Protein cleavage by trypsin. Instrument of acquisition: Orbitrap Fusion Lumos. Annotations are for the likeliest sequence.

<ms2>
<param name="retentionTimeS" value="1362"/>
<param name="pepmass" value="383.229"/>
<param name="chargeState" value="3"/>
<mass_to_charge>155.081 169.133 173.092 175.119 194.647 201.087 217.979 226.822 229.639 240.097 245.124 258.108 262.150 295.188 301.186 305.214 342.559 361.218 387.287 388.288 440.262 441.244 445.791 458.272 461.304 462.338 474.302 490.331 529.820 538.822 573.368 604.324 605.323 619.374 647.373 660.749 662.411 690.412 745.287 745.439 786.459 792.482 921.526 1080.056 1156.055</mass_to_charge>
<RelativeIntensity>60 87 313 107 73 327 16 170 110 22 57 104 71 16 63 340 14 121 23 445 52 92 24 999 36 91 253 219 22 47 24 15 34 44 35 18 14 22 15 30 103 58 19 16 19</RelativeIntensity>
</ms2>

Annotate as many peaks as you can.
y1 +R at 175.12, y2 +S at 262.15, y3 +V at 361.22, y4 +P at 458.27, y4^2+ at 229.64, y5^2+ +K(+304.21) at 445.79, y6^2+ +G at 474.30, y7^2+ +E at 538.82, b2 +AE at 201.09, b3 +G at 258.11, b4 +K(+304.21) at 690.41, y2-NH3 at 245.12, y4-H2O at 440.26, y4-NH3 at 441.24, y7-H2O^2+ at 529.82, b3-H2O at 240.10, a2 at 173.09, a4 at 662.41, internal GK(+304.21)-CO at 462.34, internal GK(+304.21) at 490.33, internal EGK(+304.21) at 619.37, whole tag at 305.21

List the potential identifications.
AEGK(+304.21)PVSR [near certain]

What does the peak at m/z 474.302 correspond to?
The peak at m/z 474.302 belongs to y6^2+, i.e. the last 6 residues (GKPVSR), charge 2+.

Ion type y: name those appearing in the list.
y1, y2, y3, y4, y5, y6 and y7.

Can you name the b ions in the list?
b2, b3 and b4.

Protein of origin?
Large ribosomal subunit protein bL33 (rpmG, A0A1Z3N7D4), residues 19 to 26.